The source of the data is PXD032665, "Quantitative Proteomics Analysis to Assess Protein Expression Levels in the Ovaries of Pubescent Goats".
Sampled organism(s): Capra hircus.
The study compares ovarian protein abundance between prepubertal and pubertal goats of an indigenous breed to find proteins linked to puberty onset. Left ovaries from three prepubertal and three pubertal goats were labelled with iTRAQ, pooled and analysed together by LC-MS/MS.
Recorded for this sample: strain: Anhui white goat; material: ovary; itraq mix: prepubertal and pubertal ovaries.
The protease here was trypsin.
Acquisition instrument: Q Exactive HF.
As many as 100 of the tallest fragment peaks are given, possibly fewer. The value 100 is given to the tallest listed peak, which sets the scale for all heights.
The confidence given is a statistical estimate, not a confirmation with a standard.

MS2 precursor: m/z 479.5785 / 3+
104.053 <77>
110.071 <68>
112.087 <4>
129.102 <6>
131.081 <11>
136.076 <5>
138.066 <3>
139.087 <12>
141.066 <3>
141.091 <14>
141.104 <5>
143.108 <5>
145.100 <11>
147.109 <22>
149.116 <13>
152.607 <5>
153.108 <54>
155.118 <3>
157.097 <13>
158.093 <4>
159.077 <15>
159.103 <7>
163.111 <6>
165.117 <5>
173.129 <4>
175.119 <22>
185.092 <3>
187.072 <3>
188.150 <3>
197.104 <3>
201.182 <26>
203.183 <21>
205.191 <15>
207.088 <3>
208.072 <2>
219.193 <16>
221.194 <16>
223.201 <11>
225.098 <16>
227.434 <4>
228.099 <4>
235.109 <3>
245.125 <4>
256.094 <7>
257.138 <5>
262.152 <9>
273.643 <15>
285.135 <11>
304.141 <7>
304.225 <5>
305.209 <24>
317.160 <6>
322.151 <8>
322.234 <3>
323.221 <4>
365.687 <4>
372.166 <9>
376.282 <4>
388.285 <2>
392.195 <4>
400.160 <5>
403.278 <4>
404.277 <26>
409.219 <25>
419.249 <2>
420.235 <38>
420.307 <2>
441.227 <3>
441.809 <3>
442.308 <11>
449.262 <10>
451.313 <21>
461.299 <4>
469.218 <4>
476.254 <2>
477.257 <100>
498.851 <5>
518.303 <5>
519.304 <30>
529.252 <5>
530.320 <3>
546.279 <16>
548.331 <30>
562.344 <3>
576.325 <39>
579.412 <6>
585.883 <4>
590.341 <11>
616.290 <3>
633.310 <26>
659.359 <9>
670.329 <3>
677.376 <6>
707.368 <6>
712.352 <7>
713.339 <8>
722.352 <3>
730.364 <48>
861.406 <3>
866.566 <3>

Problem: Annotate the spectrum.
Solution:
immonium M	104.053
immonium H	110.071
immonium R-NH3	112.087
int. GV-CO	129.102
int. GV	157.097
y1-NH3	158.093
y1	175.119
int. PS	185.092
int. SH-CO	197.104
int. SH-H2O	207.088
int. SH	225.098
int. FS	235.109
y2-NH3	245.125
int. HF-CO	257.138
y2	262.152
y4(2+)	273.643
int. HF	285.135
int. PSH-H2O	304.141
y5(2+)	317.160
int. PSH	322.151
y6(2+)	365.687
int. SHF	372.166
y3-NH3	392.195
y3	409.219
b1	420.235
a2	449.262
int. PSHF	469.218
b2	477.257
y4-NH3	529.252
y4	546.279
a3	548.331
b3	576.325
y5-NH3	616.290
y5	633.310
b4	707.368
y6-H2O	712.352
y6-NH3	713.339
y6	730.364
y7	861.406

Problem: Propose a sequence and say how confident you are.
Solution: (+304.21)-N(+0.98)GVMPSHFSR, 0.99